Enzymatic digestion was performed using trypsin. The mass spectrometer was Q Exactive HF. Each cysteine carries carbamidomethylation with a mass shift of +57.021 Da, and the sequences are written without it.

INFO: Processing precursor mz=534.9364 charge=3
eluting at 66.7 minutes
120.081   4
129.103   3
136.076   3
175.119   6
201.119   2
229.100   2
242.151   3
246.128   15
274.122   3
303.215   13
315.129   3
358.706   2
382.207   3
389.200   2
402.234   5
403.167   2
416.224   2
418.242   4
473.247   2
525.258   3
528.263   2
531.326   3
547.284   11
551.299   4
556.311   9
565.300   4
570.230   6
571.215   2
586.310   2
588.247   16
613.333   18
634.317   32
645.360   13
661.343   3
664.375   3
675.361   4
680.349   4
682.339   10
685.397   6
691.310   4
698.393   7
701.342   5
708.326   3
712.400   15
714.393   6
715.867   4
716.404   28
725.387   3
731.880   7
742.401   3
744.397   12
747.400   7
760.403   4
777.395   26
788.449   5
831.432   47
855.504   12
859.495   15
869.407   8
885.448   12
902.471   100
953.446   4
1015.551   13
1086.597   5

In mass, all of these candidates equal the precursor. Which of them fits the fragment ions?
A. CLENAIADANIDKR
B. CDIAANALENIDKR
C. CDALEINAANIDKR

Answer: A

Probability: 99%
Peak annotations:
y1	175.119
a2	246.128
b2	274.122
y2	303.215
int(ENA)	315.129
y6 2+	358.706
b3	403.167
y7 2+	416.224
y3	418.242
y4	531.326
b5-H2O	570.230
b5-NH3	571.215
b5	588.247
y5	645.360
y6-H2O	698.393
b6	701.342
y6	716.404
y7	831.432
y8-NH3	885.448
y8	902.471
y9	1015.551
y10	1086.597